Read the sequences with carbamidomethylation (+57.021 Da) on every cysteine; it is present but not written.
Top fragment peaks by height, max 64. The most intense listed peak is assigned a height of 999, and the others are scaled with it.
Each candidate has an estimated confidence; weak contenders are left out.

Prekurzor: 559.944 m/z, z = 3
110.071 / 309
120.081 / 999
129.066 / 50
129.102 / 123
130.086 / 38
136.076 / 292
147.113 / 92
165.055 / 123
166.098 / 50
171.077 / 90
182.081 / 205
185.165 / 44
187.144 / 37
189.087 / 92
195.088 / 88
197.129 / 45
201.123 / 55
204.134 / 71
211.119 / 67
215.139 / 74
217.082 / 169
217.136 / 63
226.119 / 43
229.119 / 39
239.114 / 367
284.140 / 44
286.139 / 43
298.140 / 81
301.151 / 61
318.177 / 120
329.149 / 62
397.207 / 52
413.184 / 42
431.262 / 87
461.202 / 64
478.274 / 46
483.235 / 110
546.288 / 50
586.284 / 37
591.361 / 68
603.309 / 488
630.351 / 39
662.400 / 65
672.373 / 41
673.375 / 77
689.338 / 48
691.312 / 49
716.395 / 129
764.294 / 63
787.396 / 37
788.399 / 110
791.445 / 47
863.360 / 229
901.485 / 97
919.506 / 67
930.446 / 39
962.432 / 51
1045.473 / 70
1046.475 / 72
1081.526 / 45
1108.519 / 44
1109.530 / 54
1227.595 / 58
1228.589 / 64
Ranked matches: {"VPEAYMGDVIGDINGK": "very strong"}
Elemental formula: C73H116N18O25S; Explained intensity: 33%; Bonds covered: 11 of 15; Order taken from the database: V1-P2, E3-A4, Y5-M6, G7-D8
Fragment matches:
110.071 / 309 "?"
120.081 / 999 "?"
129.066 / 50 "?"
129.102 / 123 "y(1)-H2O"
130.086 / 38 "y(1)-NH3"
136.076 / 292 "imm. Y"
147.113 / 92 "y(1)"
165.055 / 123 "?"
166.098 / 50 "?"
171.077 / 90 "?"
182.081 / 205 "?"
185.165 / 44 "?"
187.144 / 37 "?"
189.087 / 92 "?"
195.088 / 88 "?"
197.129 / 45 "b(2)"
201.123 / 55 "?"
204.134 / 71 "y(2)"
211.119 / 67 "?"
215.139 / 74 "?"
217.082 / 169 "?"
217.136 / 63 "?"
226.119 / 43 "?"
229.119 / 39 "?"
239.114 / 367 "?"
284.140 / 44 "?"
286.139 / 43 "internal IGD"
298.140 / 81 "internal PEA"
301.151 / 61 "y(3)-NH3"
318.177 / 120 "y(3)"
329.149 / 62 "?"
397.207 / 52 "b(4)"
413.184 / 42 "?"
431.262 / 87 "y(4)"
461.202 / 64 "internal PEAY"
478.274 / 46 "?"
483.235 / 110 "?"
546.288 / 50 "y(5)"
586.284 / 37 "y(6)-NH3"
591.361 / 68 "?"
603.309 / 488 "y(6)"
630.351 / 39 "?"
662.400 / 65 "?"
672.373 / 41 "?"
673.375 / 77 "?"
689.338 / 48 "?"
691.312 / 49 "b(6)"
716.395 / 129 "y(7)"
764.294 / 63 "?"
787.396 / 37 "?"
788.399 / 110 "?"
791.445 / 47 "?"
863.360 / 229 "b(8)"
901.485 / 97 "?"
919.506 / 67 "?"
930.446 / 39 "?"
962.432 / 51 "b(9)"
1045.473 / 70 "?"
1046.475 / 72 "?"
1081.526 / 45 "?"
1108.519 / 44 "?"
1109.530 / 54 "?"
1227.595 / 58 "?"
1228.589 / 64 "?"

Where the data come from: The enzyme used for digestion was trypsin. MS/MS on Orbitrap Exploris 480, fragmentation by HCD.